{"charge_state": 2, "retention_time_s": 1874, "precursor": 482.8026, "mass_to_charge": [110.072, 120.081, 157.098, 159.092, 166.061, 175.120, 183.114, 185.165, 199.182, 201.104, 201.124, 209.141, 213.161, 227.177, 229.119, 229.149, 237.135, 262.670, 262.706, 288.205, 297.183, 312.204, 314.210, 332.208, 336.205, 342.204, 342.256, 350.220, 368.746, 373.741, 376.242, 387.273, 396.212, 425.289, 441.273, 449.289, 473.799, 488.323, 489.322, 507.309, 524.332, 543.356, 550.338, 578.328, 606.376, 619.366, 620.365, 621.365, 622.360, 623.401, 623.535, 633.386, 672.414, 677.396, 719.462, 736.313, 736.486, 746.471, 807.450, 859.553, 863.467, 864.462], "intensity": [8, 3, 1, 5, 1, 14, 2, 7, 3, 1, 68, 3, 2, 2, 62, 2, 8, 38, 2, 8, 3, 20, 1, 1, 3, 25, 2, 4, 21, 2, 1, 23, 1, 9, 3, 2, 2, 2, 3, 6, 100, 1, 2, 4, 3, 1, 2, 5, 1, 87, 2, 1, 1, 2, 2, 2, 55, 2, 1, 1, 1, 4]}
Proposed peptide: VELVHVLR
Match confidence: 99%
Mods: none
Monoisotopic mass: 963.5866 Da
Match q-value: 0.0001
From protein: Putative sporulation protein YtxC (SAMN02745219_01394, A0A1M6F7M5)
Location: 197-204
Order taken from the database: V1-E2
Marked peaks: 110.072 [Imm-H]; 175.120 [y1]; 185.165 [LV-CO internal]; 201.124 [a2]; 209.141 [VH-CO internal]; 213.161 [LV internal]; 229.119 [b2]; 237.135 [VH internal]; 262.670 [y4^2+]; 288.205 [y2]; 312.204 [y5^2+]; 314.210 [a3]; 336.205 [VHV internal]; 342.204 [b3]; 350.220 [LVH internal]; 368.746 [y6^2+]; 387.273 [y3]; 441.273 [b4]; 449.289 [LVHV internal]; 473.799 [precursor-H2O^2+]; 507.309 [y4-NH3]; 524.332 [y4]; 550.338 [a5]; 578.328 [b5]; 606.376 [y5-NH3]; 623.401 [y5]; 677.396 [b6]; 719.462 [y6-NH3]; 736.486 [y6]

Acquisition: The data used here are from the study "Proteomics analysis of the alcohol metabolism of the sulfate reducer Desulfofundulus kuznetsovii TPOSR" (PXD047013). The sample was sourced from Desulfofundulus sp. TPOSR. Experimental condition: strain: TPOSR (DSM 110707); genome: GCF_011393055.1; material: cells; treatment: lactate (20 mM) as electron donor; time: mid-exponential phase. The peptides result from digestion with trypsin. Instrument used: Orbitrap Exploris 480. Fragmentation used: HCD.